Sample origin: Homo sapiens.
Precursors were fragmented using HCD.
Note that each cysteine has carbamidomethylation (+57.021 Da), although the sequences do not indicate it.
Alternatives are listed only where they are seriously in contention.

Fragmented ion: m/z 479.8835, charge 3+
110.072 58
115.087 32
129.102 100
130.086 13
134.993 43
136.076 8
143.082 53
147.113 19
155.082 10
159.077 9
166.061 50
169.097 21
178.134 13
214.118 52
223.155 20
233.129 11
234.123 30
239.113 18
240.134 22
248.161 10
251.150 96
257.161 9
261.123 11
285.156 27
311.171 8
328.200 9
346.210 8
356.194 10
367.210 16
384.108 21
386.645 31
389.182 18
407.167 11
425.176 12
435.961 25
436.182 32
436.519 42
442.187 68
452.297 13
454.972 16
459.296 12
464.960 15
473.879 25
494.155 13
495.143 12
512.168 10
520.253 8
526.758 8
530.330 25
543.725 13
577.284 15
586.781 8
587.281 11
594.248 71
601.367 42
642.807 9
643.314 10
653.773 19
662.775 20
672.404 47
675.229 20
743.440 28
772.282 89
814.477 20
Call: LHTGEKPYECGF (prob. 0.80)
Peaks accounted for: {"y4": 512.168, "y5": 675.229, "y6": 772.282, "y9^2+": 543.725, "y10^2+": 594.248, "y11^2+": 662.775, "b2": 251.150, "y4-H2O": 494.155, "y7-NH3^2+": 442.187, "y11-H2O^2+": 653.773, "b5-H2O": 520.253, "a2": 223.155, "precursor-H2O^3+": 473.879, "HTGE internal": 425.176, "Imm-H": 110.072, "Imm-Y": 136.076}